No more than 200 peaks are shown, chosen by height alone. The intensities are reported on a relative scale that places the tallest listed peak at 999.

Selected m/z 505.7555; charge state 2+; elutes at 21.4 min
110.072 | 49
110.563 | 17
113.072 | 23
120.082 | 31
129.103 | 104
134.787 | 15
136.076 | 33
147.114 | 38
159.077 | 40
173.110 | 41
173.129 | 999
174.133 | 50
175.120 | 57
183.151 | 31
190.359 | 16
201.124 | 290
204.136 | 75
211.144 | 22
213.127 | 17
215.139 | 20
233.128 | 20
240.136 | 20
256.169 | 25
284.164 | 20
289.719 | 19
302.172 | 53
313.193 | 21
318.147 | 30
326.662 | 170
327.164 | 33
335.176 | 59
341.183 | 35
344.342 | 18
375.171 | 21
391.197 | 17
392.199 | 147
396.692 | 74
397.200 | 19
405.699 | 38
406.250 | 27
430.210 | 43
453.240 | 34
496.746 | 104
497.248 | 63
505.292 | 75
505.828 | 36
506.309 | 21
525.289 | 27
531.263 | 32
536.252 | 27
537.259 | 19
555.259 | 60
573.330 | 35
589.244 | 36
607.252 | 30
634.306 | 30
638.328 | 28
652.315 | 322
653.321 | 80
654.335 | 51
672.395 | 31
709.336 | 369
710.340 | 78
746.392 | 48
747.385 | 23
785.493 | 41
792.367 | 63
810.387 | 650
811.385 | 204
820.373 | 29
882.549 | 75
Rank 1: SLTGPYGMGK (99%)
Modifications: none
Molecular formula: C44H71N11O14S
Theoretical neutral mass: 1009.4903 Da
Explained intensity: 78%
Backbone bonds with an ion: 8 of 9
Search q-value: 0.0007
Protein match: ATP-binding protein (SAMN02745219_01082, A0A1M6E0A6)
Protein positions: 58-67
Cleavage: one end was not made by the enzyme
Fragment ions: 129.10 [y1-H2O], 136.08 [imm. Y], 147.11 [y1], 159.08 [internal-TG], 173.13 [a2], 174.13 [a2 isotope], 201.12 [b2], 204.14 [y2], 215.14 [internal-LT], 284.16 [b3-H2O], 302.17 [b3], 318.15 [y3-NH3], 326.66 [y6^2], 327.16 [y6^2 isotope], 335.18 [y3], 341.18 [b4-H2O], 375.17 [y4-NH3], 392.20 [y4], 396.69 [y8-H2O^2], 405.70 [y8^2], 453.24 [y9-H2O^2], 496.75 [prec-H2O^2], 497.25 [prec-H2O^2 isotope], 555.26 [y5], 652.32 [y6], 653.32 [y6 isotope], 709.34 [y7], 710.34 [y7 isotope], 792.37 [y8-H2O], 810.39 [y8], 811.39 [y8 isotope]

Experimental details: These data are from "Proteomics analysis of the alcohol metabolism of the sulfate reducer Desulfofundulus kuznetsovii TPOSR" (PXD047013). Sample from Desulfofundulus sp. TPOSR. Sample details: strain: TPOSR (DSM 110707); genome: GCF_011393055.1; material: cells; treatment: lactate (20 mM) as electron donor; time: mid-exponential phase. Cleavage enzyme: trypsin. Tandem mass spectra were obtained on Orbitrap Exploris 480 by means of HCD fragmentation.